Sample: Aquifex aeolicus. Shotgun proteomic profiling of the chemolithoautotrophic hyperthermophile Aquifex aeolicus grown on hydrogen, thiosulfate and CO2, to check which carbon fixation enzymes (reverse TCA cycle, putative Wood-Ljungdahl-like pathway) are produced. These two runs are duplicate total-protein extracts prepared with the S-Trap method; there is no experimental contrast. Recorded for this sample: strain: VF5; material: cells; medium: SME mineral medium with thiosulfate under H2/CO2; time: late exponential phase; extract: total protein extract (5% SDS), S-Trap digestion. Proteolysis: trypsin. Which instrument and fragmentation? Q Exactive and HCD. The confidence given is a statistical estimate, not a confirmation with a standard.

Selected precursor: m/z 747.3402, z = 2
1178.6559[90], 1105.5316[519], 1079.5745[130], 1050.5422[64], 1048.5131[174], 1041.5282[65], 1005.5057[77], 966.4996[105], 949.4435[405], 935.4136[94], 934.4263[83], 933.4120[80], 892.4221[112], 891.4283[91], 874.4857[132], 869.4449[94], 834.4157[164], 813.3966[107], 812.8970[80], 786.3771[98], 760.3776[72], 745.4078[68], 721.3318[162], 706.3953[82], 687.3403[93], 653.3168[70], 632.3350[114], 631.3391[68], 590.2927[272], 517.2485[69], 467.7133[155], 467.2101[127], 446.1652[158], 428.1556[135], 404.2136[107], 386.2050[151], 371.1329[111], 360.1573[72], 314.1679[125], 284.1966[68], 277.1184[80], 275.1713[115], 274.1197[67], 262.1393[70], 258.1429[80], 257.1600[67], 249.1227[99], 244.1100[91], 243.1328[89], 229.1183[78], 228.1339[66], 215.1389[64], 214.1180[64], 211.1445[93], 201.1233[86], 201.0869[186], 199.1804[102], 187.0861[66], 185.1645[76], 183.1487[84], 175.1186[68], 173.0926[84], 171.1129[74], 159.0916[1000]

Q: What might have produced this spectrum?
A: DSWGVDLMWEQK
Posterior probability: 0.99

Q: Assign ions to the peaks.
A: {"immonium W": 159.0916, "internal DL-CO": 201.1233, "internal DL": 229.1183, "internal WG": 244.1100, "y2-H2O+": 257.1600, "y2-NH3+": 258.1429, "internal SW": 274.1197, "y2+": 275.1713, "internal DLM": 360.1573, "b3-H2O+": 371.1329, "y3-H2O+": 386.2050, "y3+": 404.2136, "b4-H2O+": 428.1556, "b4+": 446.1652, "y4+": 590.2927, "y5+": 721.3318, "y6+": 834.4157, "y7+": 949.4435, "y8+": 1048.5131, "y9+": 1105.5316}